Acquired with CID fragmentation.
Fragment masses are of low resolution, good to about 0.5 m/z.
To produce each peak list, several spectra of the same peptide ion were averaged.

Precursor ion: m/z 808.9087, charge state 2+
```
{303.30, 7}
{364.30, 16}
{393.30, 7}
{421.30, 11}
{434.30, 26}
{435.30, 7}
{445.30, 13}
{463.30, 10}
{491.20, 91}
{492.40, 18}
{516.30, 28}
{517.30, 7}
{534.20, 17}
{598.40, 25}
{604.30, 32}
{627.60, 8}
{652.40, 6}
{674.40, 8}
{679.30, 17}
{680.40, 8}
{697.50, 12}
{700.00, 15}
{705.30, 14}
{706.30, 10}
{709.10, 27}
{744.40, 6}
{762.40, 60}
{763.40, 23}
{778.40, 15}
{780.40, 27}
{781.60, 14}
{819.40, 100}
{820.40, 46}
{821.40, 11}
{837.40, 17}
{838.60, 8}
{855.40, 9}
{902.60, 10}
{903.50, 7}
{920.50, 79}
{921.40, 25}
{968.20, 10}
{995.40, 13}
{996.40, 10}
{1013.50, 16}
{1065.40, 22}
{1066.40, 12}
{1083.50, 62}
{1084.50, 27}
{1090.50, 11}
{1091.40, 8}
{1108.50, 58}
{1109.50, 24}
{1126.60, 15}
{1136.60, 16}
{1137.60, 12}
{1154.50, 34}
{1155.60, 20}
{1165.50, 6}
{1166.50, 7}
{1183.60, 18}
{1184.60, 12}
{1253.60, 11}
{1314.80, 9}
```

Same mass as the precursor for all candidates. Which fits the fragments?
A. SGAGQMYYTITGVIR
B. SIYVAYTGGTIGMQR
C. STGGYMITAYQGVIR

Best fit: B
Matches among the b and y ions: 0 for A, 22 for B and 2 for C.

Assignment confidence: 99%
Assigned peaks:
303.30,y2
364.30,b3
434.30,y3
445.30,b4-H2O
463.30,b4
491.20,y4
492.40,y4 iso1
516.30,b5-H2O
517.30,b5-H2O iso1
534.20,b5
604.30,y5
627.60,y12(2+)
679.30,b6-H2O
680.40,b6-H2O iso1
705.30,y6
709.10,y13(2+)
744.40,y7-H2O
762.40,y7
763.40,y7 iso1
780.40,b7-H2O
781.60,b7-H2O iso1
819.40,y8
820.40,y8 iso1
837.40,b8-H2O
838.60,b8-H2O iso1
855.40,b8
920.50,y9
921.40,y9 iso1
995.40,b10-H2O
996.40,b10-H2O iso1
1013.50,b10
1083.50,y10
1084.50,y10 iso1
1108.50,b11-H2O
1109.50,b11-H2O iso1
1126.60,b11
1154.50,y11
1155.60,y11 iso1
1165.50,b12-H2O
1166.50,b12-NH3
1183.60,b12
1184.60,b12 iso1
1253.60,y12